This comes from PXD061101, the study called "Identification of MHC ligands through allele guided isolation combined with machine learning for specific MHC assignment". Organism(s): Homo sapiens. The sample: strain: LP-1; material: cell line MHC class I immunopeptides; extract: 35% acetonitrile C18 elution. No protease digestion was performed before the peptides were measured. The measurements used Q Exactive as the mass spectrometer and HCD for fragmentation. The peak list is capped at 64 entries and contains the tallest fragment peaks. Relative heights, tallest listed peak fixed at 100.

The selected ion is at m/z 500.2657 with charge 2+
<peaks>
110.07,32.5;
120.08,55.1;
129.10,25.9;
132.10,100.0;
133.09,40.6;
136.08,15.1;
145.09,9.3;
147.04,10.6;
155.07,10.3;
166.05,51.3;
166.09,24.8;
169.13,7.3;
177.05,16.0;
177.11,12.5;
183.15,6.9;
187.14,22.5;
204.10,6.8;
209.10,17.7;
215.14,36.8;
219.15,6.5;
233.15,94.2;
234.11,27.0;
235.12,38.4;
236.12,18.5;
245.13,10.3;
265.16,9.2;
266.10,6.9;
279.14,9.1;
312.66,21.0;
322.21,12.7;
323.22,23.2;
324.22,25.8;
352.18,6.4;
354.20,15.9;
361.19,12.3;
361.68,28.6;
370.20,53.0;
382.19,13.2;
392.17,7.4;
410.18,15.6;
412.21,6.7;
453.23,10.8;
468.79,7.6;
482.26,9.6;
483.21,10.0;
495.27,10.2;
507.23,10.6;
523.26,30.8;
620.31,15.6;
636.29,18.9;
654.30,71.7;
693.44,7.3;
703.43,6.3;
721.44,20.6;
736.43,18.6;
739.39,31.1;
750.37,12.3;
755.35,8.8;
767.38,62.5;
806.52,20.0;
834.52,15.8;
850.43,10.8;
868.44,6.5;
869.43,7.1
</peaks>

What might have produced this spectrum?
FPHASNITL
ID confidence: 0.99

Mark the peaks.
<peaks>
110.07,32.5 imm(H);
120.08,55.1 imm(F);
129.10,25.9 none;
132.10,100.0 y1;
133.09,40.6 none;
136.08,15.1 none;
145.09,9.3 none;
147.04,10.6 none;
155.07,10.3 none;
166.05,51.3 none;
166.09,24.8 none;
169.13,7.3 none;
177.05,16.0 none;
177.11,12.5 none;
183.15,6.9 none;
187.14,22.5 none;
204.10,6.8 none;
209.10,17.7 none;
215.14,36.8 y2-H2O;
219.15,6.5 none;
233.15,94.2 y2;
234.11,27.0 none;
235.12,38.4 none;
236.12,18.5 none;
245.13,10.3 b2;
265.16,9.2 none;
266.10,6.9 none;
279.14,9.1 none;
312.66,21.0 none;
322.21,12.7 none;
323.22,23.2 none;
324.22,25.8 none;
352.18,6.4 none;
354.20,15.9 none;
361.19,12.3 none;
361.68,28.6 none;
370.20,53.0 none;
382.19,13.2 b3;
392.17,7.4 none;
410.18,15.6 int HASN;
412.21,6.7 none;
453.23,10.8 b4;
468.79,7.6 none;
482.26,9.6 none;
483.21,10.0 none;
495.27,10.2 none;
507.23,10.6 int PHASN;
523.26,30.8 none;
620.31,15.6 int PHASNI;
636.29,18.9 b6-H2O;
654.30,71.7 b6;
693.44,7.3 none;
703.43,6.3 none;
721.44,20.6 none;
736.43,18.6 none;
739.39,31.1 a7;
750.37,12.3 none;
755.35,8.8 none;
767.38,62.5 b7;
806.52,20.0 none;
834.52,15.8 none;
850.43,10.8 b8-H2O;
868.44,6.5 b8;
869.43,7.1 none
</peaks>

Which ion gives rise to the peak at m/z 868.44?
m/z 868.44 is assigned as b8, that is, the first 8 residues (FPHASNIT), charge 1+.

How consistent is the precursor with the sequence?
The calculated m/z equals 500.2665; accordingly, the error equals -1.7 ppm.